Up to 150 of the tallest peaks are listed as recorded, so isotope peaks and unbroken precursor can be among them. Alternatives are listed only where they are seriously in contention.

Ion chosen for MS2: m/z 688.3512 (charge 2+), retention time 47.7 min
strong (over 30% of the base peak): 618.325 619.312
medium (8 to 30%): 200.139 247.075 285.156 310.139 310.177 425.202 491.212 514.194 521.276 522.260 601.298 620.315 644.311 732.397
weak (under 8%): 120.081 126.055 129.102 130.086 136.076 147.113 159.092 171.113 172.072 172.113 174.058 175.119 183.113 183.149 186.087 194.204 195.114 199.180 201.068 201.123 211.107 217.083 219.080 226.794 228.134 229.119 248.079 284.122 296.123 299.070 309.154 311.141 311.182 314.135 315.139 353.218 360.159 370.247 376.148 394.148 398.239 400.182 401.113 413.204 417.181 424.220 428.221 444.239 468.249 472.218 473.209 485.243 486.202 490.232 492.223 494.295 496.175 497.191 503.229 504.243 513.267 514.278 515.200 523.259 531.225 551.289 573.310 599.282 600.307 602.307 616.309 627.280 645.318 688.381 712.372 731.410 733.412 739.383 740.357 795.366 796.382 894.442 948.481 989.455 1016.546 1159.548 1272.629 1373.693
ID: MDLGNLIPPN(deam)YK
Match confidence: 0.95
Calculated mass: 1374.6853 Da
Precursor error: +1.8 ppm
Matched intensity: 60%
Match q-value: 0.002
Order taken from the database: M1-D2
What each peak is: 129.102 (y1-H2O); 130.086 (y1-NH3); 136.076 (immonium Y); 147.113 (y1); 171.113 (int(LG)); 172.072 (int(GN)); 195.114 (int(PP)); 200.139 (int(NL-CO)); 201.123 (int(DL-CO)); 219.080 (a2); 228.134 (int(NL)); 229.119 (int(DL)); 247.075 (b2); 248.079 (b2 13C); 285.156 (int(LGN)); 310.139 (int(PPN(deam))); 310.177 (y2); 311.141 (int(PPN(deam)) 13C); 311.182 (y2 13C); 360.159 (b3); 398.239 (int(LGNL)); 400.182 (int(DLGN)); 417.181 (b4); 425.202 (y3); 503.229 (a5); 504.243 (y4-H2O); 514.194 (b5-NH3); 515.200 (b5-NH3 13C); 522.260 (y4); 523.259 (y4 13C); 531.225 (b5); 619.312 (y5); 620.315 (y5 13C); 627.280 (b6-NH3); 644.311 (b6); 645.318 (b6 13C); 732.397 (y6); 739.383 (b7-H2O); 740.357 (b7-NH3); 1016.546 (y9)

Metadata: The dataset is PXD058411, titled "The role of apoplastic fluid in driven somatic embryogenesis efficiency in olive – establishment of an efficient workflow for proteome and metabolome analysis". The sample material stems from Olea europaea subsp. europaea. Sample conditions: strain: cultivar Galega vulgar, embryogenic line; material: conditioned culture medium (secretome). Proteolysis: trypsin. The instrument was Orbitrap Exploris 240.